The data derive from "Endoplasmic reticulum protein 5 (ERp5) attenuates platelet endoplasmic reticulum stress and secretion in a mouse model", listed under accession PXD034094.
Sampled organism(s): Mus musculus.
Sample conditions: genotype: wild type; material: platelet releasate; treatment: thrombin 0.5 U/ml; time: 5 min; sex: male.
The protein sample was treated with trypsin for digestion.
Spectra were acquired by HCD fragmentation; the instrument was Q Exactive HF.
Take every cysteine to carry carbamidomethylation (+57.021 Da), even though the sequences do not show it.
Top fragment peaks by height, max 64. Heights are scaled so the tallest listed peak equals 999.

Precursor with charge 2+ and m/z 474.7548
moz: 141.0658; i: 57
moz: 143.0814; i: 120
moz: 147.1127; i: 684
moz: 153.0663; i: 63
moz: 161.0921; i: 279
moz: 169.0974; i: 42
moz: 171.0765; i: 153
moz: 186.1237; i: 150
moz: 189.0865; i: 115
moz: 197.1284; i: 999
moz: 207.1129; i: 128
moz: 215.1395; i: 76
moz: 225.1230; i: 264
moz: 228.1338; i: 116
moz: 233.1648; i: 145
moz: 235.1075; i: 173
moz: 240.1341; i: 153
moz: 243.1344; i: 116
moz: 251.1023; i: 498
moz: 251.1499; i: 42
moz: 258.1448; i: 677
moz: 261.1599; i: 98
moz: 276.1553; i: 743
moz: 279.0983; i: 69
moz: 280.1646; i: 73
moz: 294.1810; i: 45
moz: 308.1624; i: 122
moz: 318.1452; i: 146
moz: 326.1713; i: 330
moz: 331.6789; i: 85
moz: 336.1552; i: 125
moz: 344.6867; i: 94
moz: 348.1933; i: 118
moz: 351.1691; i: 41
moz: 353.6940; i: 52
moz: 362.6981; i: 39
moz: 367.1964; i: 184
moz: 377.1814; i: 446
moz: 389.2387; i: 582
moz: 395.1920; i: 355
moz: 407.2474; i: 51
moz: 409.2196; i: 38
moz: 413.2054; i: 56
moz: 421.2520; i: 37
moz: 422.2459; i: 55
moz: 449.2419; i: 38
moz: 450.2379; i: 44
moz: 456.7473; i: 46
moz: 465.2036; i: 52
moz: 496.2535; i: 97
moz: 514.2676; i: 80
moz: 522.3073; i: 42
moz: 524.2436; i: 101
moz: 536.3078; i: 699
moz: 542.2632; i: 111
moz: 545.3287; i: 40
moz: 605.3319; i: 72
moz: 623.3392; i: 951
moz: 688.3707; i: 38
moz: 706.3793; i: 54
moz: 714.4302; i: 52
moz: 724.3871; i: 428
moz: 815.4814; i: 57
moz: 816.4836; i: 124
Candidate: [Gln->pyro-Glu]-QLTSFIEK, almost certain, 99%
Mods: cyclisation to pyroglutamate on the N-terminus
Theoretical neutral mass: 947.4964 Da
Error: -1.4 ppm
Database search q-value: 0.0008
Protein's organism: Mus musculus
Order not shown by the fragments: Q1-L2
Fragment annotation:
147.1127 → y1
161.0921 → TS-CO internal
171.0765 → TS-H2O internal
189.0865 → TS internal
197.1284 → a2
207.1129 → b2-H2O
215.1395 → LT internal
225.1230 → b2
233.1648 → FI-CO internal
235.1075 → SF internal
243.1344 → IE internal
258.1448 → y2-H2O
261.1599 → FI internal
276.1553 → y2
308.1624 → b3-H2O
318.1452 → TSF-H2O internal
326.1713 → b3
336.1552 → TSF internal
348.1933 → SFI internal
353.6940 → y6-H2O^2
362.6981 → y6^2
389.2387 → y3
395.1920 → b4-H2O
413.2054 → b4
449.2419 → LTSF internal
536.3078 → y4
542.2632 → b5-H2O
605.3319 → y5-H2O
623.3392 → y5
706.3793 → y6-H2O
724.3871 → y6